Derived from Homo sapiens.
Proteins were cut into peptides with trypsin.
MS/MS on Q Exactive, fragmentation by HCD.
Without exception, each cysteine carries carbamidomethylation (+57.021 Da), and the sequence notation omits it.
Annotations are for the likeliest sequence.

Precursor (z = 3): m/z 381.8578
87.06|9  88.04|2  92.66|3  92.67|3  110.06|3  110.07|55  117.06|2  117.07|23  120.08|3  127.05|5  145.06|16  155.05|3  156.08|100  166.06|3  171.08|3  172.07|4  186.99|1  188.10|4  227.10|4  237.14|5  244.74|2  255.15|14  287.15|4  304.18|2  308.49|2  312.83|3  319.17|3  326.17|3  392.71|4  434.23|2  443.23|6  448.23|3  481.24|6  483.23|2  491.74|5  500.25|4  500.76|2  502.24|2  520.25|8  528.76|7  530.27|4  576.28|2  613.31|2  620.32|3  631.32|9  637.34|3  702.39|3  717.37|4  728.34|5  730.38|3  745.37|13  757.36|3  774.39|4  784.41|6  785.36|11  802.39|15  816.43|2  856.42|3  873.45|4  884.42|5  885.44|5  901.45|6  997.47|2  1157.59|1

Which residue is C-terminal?
R, arginine.

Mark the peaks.
110.07 → immonium H
117.07 → a2
145.06 → b2
520.25 → y9-NH3^2
528.76 → y9^2
885.44 → y7-NH3
491.74 → y8-NH3^2
127.05 → b2-H2O
717.37 → b7
500.25 → y8^2
774.39 → y6
637.34 → y5
620.32 → b6
319.17 → y5^2
88.04 → immonium D

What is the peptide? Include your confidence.
SGPQHIPHDR, high, 95%

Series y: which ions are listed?
y5, y6, y8 and y9.

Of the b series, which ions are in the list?
b2, b6 and b7.

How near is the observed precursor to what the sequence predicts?
Since the calculated m/z is 381.8600, the error works out to -5.7 ppm.